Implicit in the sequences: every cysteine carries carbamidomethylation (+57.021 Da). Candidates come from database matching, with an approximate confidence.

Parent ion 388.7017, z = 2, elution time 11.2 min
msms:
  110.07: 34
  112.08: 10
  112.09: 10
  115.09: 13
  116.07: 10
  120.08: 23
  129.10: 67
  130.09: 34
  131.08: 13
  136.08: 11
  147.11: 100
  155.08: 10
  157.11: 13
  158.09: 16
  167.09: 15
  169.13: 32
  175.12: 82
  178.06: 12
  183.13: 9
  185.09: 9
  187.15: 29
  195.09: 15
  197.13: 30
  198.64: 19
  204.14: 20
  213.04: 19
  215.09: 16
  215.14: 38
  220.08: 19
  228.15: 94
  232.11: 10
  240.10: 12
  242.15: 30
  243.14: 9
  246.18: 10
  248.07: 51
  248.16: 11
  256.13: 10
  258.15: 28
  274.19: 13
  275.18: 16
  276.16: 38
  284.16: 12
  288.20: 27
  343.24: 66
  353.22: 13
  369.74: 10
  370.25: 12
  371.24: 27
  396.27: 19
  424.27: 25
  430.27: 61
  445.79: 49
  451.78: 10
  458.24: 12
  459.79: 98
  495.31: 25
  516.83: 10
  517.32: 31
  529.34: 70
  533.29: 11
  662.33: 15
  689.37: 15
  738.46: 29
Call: SCVSPVK [high, 99%]
Formula: C32H57N9O11S; Calculated monoisotopic mass: 775.3898 Da; Precursor error: -1.3 ppm; Neutral mass: 775.389 Da; Order taken from the database: none
Peaks accounted for: 129.10 [y_1-H2O] | 130.09 [y_1-NH3] | 147.11 [y_1] | 220.08 [a_2] | 246.18 [y_2] | 248.07 [b_2] | 284.16 [int(VSP)] | 343.24 [y_3] | 430.27 [y_4] | 529.34 [y_5] | 689.37 [y_6]

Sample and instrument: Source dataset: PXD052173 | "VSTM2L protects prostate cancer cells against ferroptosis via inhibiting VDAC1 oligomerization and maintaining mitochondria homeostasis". Origin (species): Homo sapiens. The sample: strain: LNCaP; material: cells; health: prostate cancer; genotype: overexpression of 3xFlag-VSTM2L; treatment: anti-Flag pull-down of VSTM2L; extract: anti-Flag immunoprecipitate, gel bands. The digestion used trypsin. The peptide ions were fragmented by HCD; the mass spectrometer was Q Exactive HF.